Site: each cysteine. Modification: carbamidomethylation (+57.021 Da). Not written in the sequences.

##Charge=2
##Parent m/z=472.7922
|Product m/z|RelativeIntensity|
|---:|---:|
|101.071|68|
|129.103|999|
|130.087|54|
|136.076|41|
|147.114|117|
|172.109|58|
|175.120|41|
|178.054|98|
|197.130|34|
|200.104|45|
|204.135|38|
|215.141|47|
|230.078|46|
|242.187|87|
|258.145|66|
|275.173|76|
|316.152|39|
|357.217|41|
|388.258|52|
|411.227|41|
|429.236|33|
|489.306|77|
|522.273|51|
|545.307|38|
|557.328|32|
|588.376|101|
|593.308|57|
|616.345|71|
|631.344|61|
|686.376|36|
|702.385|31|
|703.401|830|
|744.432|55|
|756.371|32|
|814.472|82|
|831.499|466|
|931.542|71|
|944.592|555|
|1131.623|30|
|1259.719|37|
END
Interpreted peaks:
129.103  y1-H2O
703.401  y6
831.499  y7
147.114  y1
588.376  y5
242.187  b2
814.472  y7-NH3
489.306  y4
275.173  y2
101.071  Imm-Q
258.145  y2-NH3
130.087  y1-NH3
388.258  y3
215.141  int(TL)
357.217  b3
316.152  int(DVT)
686.376  y6-NH3
197.130  int(TL-H2O)
429.236  int(DVTL)
557.328  b5
Likeliest peptide: LKDVTLQK 0.99
Elemental formula: C42H77N11O13; Calculated mass: 943.5702 Da; Precursor mass error: -0.4 ppm; Matched intensity: 69%; Protein's organism: Homo sapiens; Measured neutral mass: 943.570 Da; Stretches of unproven order: none

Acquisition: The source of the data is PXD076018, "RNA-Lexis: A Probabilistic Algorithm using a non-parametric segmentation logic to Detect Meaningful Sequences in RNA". Species: Homo sapiens. Digestion of the proteins employed trypsin. The instrument in this experiment was Orbitrap Exploris 480. These are deconvoluted peaks, so an ion of higher charge, the precursor included, can appear at its 1+ m/z.